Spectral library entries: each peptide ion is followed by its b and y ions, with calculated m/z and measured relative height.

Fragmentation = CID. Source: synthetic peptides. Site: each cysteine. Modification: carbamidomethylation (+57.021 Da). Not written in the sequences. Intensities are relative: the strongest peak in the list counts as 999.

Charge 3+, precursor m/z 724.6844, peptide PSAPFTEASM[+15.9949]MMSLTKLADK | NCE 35
[256.129,41] b3, [262.140,17] y2, [333.177,17] y3, [338.205,3] y6++,
[353.182,13] b4, [438.263,25] y8++, [446.261,43] y4, [500.250,45] b5,
[569.304,43] y10++, [574.356,48] y5, [601.298,52] b6, [642.822,76] y11++,
[675.404,58] y6, [686.338,37] y12++, [730.341,15] b7, [786.378,37] y14++,
[788.488,30] y7, [801.378,67] b8, [836.901,170] y15++, [875.520,37] y8,
[888.410,48] b9, [910.436,107] y16++, [920.438,26] b17++, [955.957,54] b18++,
[958.962,999] y17++, [994.481,426] y18++, [1006.560,60] y9, [1013.470,113] b19++,
[1037.996,369] y19++, [1137.601,16] y10, [1166.486,12] b11, [1284.636,12] y11,
[1297.526,1] b12, [1371.668,6] y12, [1384.558,1] b13, [1442.705,3] y13,
[1497.642,3] b14, [1598.690,3] b15, [1726.785,1] b16

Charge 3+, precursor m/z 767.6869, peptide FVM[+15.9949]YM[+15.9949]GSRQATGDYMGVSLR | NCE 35
[247.144,93] b2, [266.166,57] y5++, [288.203,92] y2, [375.235,313] y3,
[394.180,186] b3, [413.218,60] y7++, [474.303,212] y4, [499.242,126] y9++,
[502.720,47] b8++, [531.325,999] y5, [549.766,88] y10++, [557.243,122] b4,
[566.749,176] b9++, [585.285,106] y11++, [602.268,589] b10++, [649.314,97] y12++,
[652.792,692] b11++, [662.365,914] y6, [681.302,145] b12++, [704.278,396] b5,
[727.364,211] y13++, [738.816,526] b13++, [770.880,47] y14++, [799.391,348] y15++,
[820.348,503] b14++, [825.429,281] y7, [848.332,87] b7, [872.909,287] y16++,
[885.868,625] b15++, [914.379,178] b16++, [940.456,146] y8, [954.441,735] y17++,
[963.913,542] b17++, [997.477,561] y9, [1004.433,126] b8, [1007.429,377] b18++,
[1027.958,448] y18++, [1077.492,26] y19++, [1098.525,421] y10, [1132.491,72] b9,
[1169.562,46] y11, [1203.529,73] b10, [1297.620,48] y12, [1304.576,55] b11,
[1361.598,25] b12

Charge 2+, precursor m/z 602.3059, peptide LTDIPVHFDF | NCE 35
[166.086,1] y1, [215.139,83] b2, [281.113,10] y2, [330.166,249] b3,
[332.658,3] y5++, [381.184,16] y6++, [428.182,26] y3, [437.727,25] y7++,
[443.250,282] b4, [519.766,610] b9++, [540.303,10] b5, [545.764,32] y9++,
[565.241,60] y4, [639.371,26] b6, [664.309,166] y5, [761.362,999] y6,
[776.430,37] b7, [874.446,93] y7, [923.499,18] b8, [989.473,341] y8,
[1038.526,164] b9, [1090.520,35] y9

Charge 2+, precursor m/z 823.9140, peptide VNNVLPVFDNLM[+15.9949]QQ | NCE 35
[275.135,4] y2, [328.162,57] b3, [422.170,14] y3, [427.230,74] b4,
[535.254,9] y4, [540.314,404] b5, [637.367,14] b6, [649.297,26] y5,
[736.435,150] b7, [764.324,126] y6, [883.504,85] b8, [911.393,169] y7,
[998.531,22] b9, [1010.461,5] y8, [1107.514,999] y9, [1112.573,8] b10,
[1220.598,148] y10, [1225.658,20] b11, [1319.666,6] y11, [1372.693,25] b12,
[1433.709,1] y12, [1500.752,37] b13

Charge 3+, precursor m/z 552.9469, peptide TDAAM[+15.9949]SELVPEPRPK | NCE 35
[200.637,4] y3++, [217.082,91] b2, [244.166,19] y2, [249.163,12] y4++,
[288.119,33] b3, [359.156,12] b4, [362.211,315] y6++, [400.267,5] y3,
[411.745,33] y7++, [468.287,31] y8++, [497.319,113] y4, [506.192,19] b5,
[576.325,51] y10++, [593.224,8] b6, [626.362,19] y5, [649.842,90] y11++,
[685.361,210] y12++, [707.338,30] b13++, [722.266,999] b7, [723.415,393] y6,
[778.393,86] y14++, [822.483,9] y7, [835.350,109] b8, [934.419,51] b9,
[935.567,30] y8, [1031.471,1] b10, [1064.610,1] y9, [1151.642,1] y10,
[1160.514,2] b11

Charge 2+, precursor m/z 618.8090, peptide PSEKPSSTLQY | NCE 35
[182.081,9] y1, [185.092,11] b2, [310.140,109] y2, [313.661,3] b6++,
[314.135,55] b3, [357.177,1] b7++, [407.701,9] b8++, [423.224,22] y3,
[442.230,180] b4, [462.245,10] y8++, [464.243,86] b9++, [524.271,17] y4,
[528.272,999] b10++, [539.282,13] b5, [570.283,23] y10++, [611.304,1] y5,
[626.314,19] b6, [698.336,5] y6, [713.346,55] b7, [795.388,200] y7,
[814.394,86] b8, [923.483,49] y8, [927.478,487] b9, [1052.526,52] y9,
[1055.537,61] b10, [1139.558,38] y10

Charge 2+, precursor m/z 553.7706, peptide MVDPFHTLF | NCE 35
[166.086,131] y1, [231.116,165] b2, [259.142,6] y4++, [279.170,44] y2,
[346.143,175] b3, [364.165,6] b6++, [380.218,11] y3, [381.203,9] y6++,
[438.716,33] y7++, [443.196,13] b4, [471.231,999] b8++, [488.250,40] y8++,
[517.277,45] y4, [590.264,7] b5, [664.345,14] y5, [727.323,14] b6,
[761.398,215] y6, [828.371,44] b7, [876.425,493] y7, [941.455,395] b8,
[975.493,44] y8

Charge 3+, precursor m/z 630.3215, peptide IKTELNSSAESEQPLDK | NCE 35
[188.116,1] y3++, [236.642,8] y4++, [242.186,48] b2, [262.140,92] y2,
[293.184,5] b5++, [300.671,12] y5++, [343.234,27] b3, [350.205,6] b6++,
[365.193,13] y6++, [375.224,35] y3, [393.721,14] b7++, [408.709,98] y7++,
[437.237,45] b8++, [472.277,999] y4, [473.230,334] y8++, [508.748,79] y9++,
[537.277,269] b10++, [552.264,41] y10++, [580.793,192] b11++, [585.361,105] b5,
[595.780,70] y11++, [600.335,357] y5, [645.315,114] b12++, [652.802,82] y12++,
[699.404,71] b6, [709.344,683] y13++, [729.378,271] y6, [757.870,22] b14++,
[773.865,23] y14++, [786.436,65] b7, [814.412,256] b15++, [816.410,642] y7,
[824.389,75] y15++, [871.926,379] b16++, [873.468,238] b8, [888.437,22] y16++,
[944.505,158] b9, [945.452,349] y8, [1016.490,93] y9, [1073.547,92] b10,
[1103.521,16] y10, [1160.579,20] b11, [1190.554,5] y11, [1289.622,32] b12,
[1304.596,4] y12, [1417.681,8] y13, [1514.733,1] b14

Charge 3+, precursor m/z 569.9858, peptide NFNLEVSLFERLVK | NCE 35
[180.136,1] y3++, [246.181,3] y2, [258.187,3] y4++, [262.119,75] b2,
[359.265,21] y3, [376.162,9] b3, [396.242,4] y6++, [452.784,6] y7++,
[489.246,10] b4, [496.300,36] y8++, [515.366,3] y4, [545.835,73] y9++,
[610.356,110] y10++, [618.288,5] b5, [644.409,1] y5, [666.898,190] y11++,
[717.357,5] b6, [723.919,999] y12++, [731.888,5] b12++, [797.454,104] y13++,
[991.594,1] y8, [1193.584,1] b10, [1349.685,1] b11

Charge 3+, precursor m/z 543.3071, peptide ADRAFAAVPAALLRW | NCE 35
[205.097,74] y1, [294.187,2] y4++, [316.661,2] b6++, [329.705,3] y5++,
[343.172,4] b3, [352.180,30] b7++, [361.198,43] y2, [365.224,1] y6++,
[401.714,196] b8++, [413.750,999] y7++, [414.210,999] b4, [450.240,31] b9++,
[463.285,18] y8++, [474.282,71] y3, [485.759,35] b10++, [498.803,1] y9++,
[521.277,73] b11++, [534.322,1] y10++, [561.278,3] b5, [577.819,68] b12++,
[587.366,47] y4, [632.315,9] b6, [634.362,41] b13++, [658.404,43] y5,
[703.352,73] b7, [712.412,639] b14++, [721.425,2] y13++, [729.441,19] y6,
[802.421,359] b8, [826.493,250] y7, [899.473,1] b9, [925.562,2] y8,
[970.510,1] b10, [1041.548,3] b11, [1154.632,1] b12

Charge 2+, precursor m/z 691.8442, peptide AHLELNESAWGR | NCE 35
[209.103,167] b2, [232.140,44] y2, [322.187,245] b3, [353.169,5] y6++,
[404.203,5] b7++, [410.191,6] y7++, [418.220,195] y3, [451.230,196] b4,
[483.238,12] b9++, [489.257,127] y4, [531.254,15] y9++, [564.314,215] b5,
[576.278,186] b10++, [576.289,186] y5, [587.796,29] y10++, [604.788,26] b11++,
[656.326,355] y11++, [678.357,128] b6, [705.331,133] y6, [807.400,132] b7,
[819.374,440] y7, [894.432,92] b8, [932.458,404] y8, [965.469,160] b9,
[1061.501,655] y9, [1151.548,108] b10, [1174.585,999] y10, [1208.569,63] b11

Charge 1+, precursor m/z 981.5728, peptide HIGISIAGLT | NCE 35
[290.171,10] y3, [308.172,11] b3, [361.208,2] y4, [421.256,49] b4,
[474.292,6] y5, [508.288,38] b5, [561.324,33] y6, [621.372,91] b6,
[674.408,51] y7, [692.409,192] b7, [731.430,99] y8, [749.430,214] b8,
[844.514,201] y9, [862.515,999] b9